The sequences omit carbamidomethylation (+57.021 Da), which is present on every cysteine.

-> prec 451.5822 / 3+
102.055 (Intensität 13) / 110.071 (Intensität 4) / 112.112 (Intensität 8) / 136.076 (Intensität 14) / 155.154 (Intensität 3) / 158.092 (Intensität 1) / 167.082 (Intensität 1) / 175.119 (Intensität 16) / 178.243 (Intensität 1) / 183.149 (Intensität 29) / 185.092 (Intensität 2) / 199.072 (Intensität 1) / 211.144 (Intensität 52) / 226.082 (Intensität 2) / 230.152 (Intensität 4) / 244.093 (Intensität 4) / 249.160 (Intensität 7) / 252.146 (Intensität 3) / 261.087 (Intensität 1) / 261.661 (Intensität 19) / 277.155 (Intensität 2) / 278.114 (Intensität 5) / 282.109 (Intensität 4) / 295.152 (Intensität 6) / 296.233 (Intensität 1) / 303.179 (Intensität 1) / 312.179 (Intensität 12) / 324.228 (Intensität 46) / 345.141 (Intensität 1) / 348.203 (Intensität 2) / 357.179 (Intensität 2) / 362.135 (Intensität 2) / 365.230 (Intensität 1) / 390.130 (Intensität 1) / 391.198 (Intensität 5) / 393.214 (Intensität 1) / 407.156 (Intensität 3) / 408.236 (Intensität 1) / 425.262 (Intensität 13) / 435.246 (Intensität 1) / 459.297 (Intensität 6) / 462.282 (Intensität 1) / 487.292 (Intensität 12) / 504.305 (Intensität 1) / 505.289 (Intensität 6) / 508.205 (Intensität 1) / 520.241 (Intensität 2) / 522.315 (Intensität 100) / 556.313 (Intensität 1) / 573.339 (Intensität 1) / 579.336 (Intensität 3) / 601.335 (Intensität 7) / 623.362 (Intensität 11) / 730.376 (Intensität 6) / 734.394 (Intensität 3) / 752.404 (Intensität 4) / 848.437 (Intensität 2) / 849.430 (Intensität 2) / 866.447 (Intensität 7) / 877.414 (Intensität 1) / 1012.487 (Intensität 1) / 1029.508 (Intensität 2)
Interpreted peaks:
y1	175.119
y2	312.179
y3	425.262
y4	522.315
y4^2	261.661
y5	623.362
y6	752.404
y7	866.447
y8	1029.508
b2	211.144
b3	324.228
b4	487.292
b5	601.335
b6	730.376
y1-17	158.092
y2-17	295.152
y3-17	408.236
y4-18	504.305
y4-17	505.289
y5-18^2	303.179
y6-18	734.394
y7-18	848.437
y8-17	1012.487
a1	112.112
a2	183.149
a3	296.233
a4	459.297
a5	573.339
int(NE-18)	226.082
int(NE)	244.093
int(LY-28)	249.160
int(LY)	277.155
int(YN)	278.114
int(NET)	345.141
int(PLH)	348.203
int(LYN)	391.198
int(YNE)	407.156
int(YNET)	508.205
int(LYNE)	520.241
immonium E	102.055
immonium H	110.071
immonium Y	136.076
Suggested sequence: (+26.02)-IALYNETPLHR
Estimated probability: 0.90
Monoisotopic mass: 1351.7248 Da; Error: -0.0 ppm; Backbone bonds with an ion: 9 of 10; Residues whose order the peaks leave open: I1-A2

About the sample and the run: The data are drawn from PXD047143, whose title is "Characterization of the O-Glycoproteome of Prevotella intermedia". Species: Prevotella intermedia ATCC 25611 = DSM 20706. Conditions of this sample: strain: ATCC 25611. Digested with trypsin. Measured on Orbitrap Fusion Lumos (HCD).